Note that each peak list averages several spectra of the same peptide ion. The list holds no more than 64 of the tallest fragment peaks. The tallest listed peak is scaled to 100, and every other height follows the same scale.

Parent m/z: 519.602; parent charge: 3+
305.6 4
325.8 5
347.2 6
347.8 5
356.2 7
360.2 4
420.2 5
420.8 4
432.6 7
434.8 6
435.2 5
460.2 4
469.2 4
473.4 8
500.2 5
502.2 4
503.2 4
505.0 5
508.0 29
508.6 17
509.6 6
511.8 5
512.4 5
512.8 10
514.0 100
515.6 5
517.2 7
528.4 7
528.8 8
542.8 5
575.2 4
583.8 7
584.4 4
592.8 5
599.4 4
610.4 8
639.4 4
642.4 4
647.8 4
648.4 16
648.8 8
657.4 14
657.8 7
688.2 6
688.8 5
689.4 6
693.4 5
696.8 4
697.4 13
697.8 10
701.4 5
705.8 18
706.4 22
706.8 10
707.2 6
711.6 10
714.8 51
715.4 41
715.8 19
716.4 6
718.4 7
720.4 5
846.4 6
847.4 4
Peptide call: KDEESEKTHLNVK, probability 99%
Modified residues: none
Monoisotopic mass: 1555.7842 Da
Cleavages seen: 7 of 12
Order taken from the database: S5-E6, L10-K13
Interpreted peaks: 514.0 p-H2O+++ | 714.8 y12++ | 705.8 b12++ or y12-H2O++ | 657.4 y11++ | 711.6 y6 | 610.4 y5 | 473.4 y4 | 718.4 b6 | 846.4 b7 | 847.4 b7 isotope | 502.2 b4

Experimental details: Biological source: Danio rerio. Fragmentation was done with CID. Fragments were measured at unit resolution, so match them within 0.5 m/z.